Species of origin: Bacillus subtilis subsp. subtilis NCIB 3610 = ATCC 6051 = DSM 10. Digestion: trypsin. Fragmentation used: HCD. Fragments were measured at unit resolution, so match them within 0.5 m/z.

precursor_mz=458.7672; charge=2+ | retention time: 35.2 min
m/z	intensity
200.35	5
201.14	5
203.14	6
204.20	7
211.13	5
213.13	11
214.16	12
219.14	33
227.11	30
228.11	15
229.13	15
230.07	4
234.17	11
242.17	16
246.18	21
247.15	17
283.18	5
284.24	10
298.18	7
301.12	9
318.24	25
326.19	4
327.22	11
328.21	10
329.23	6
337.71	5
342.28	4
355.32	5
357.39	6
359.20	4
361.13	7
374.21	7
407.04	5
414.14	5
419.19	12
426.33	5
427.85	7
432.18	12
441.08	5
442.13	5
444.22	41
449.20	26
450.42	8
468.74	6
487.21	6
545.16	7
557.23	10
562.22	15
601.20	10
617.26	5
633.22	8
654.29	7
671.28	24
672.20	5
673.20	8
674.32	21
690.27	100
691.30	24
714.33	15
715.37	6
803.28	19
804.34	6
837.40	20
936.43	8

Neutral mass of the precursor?
Result 915.520 Da; calc: (m/z − 1.00728) × 2.

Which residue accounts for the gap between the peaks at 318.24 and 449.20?
A residue mass of 131.04, that of methionine (M), matches the observed gap of 130.96.

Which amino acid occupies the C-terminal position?
K, lysine.

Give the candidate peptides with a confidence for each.
LLGAIMNGK
Chance of being right: 99%

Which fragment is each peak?
204.20 (y2), 318.24 (y3), 449.20 (y4), 562.22 (y5), 633.22 (y6), 690.27 (y7), 803.28 (y8), 227.11 (b2), 284.24 (b3), 355.32 (b4), 301.12 (y3-NH3), 545.16 (y5-NH3), 327.22 (a4), 691.30 (y7 isotope), 804.34 (y8 isotope)

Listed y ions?
y2, y3, y4, y5, y6, y7 and y8.

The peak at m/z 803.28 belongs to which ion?
Identity of m/z 803.28: y8 - the last 8 residues (LGAIMNGK), charge 1+.

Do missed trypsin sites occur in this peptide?
There are none.

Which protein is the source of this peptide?
Tyrosine-protein kinase YwqD (ywqD, P96716), residues 209 to 217.